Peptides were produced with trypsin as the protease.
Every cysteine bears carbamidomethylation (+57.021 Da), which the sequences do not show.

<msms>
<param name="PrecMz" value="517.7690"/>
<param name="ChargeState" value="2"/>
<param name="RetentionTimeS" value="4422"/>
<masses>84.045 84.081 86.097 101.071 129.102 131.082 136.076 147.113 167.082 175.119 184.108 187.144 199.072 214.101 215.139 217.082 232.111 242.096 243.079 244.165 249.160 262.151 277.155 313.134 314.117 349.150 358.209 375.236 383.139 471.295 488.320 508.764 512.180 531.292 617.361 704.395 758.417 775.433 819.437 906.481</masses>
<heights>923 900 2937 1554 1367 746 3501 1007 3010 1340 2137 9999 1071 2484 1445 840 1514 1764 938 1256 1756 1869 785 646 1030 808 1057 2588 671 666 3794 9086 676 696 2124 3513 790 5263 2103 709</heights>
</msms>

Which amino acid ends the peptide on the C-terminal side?
Arginine, symbol R.

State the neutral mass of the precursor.
With 1.00728 as the proton mass, (m/z − 1.00728) × 2 = 1033.523 Da.

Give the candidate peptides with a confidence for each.
QMASEILSR, very strong, 99%

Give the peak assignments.
84.045 -> E-18 immonium, 86.097 -> L/I immonium, 101.071 -> a1, 175.119 -> y1, 199.072 -> internal SE-18, 217.082 -> internal SE, 232.111 -> a2, 242.096 -> b2-18, 243.079 -> b2-17, 262.151 -> y2, 313.134 -> b3-18, 314.117 -> b3-17, 358.209 -> y3-17, 375.236 -> y3, 471.295 -> y4-17, 488.320 -> y4, 508.764 -> prec-18^2, 617.361 -> y5, 704.395 -> y6, 775.433 -> y7, 906.481 -> y8

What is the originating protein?
Sex pheromone staph-cAM373 (camS, Q8L313), residues 225 to 233; it is shared, with other genes numbering 11.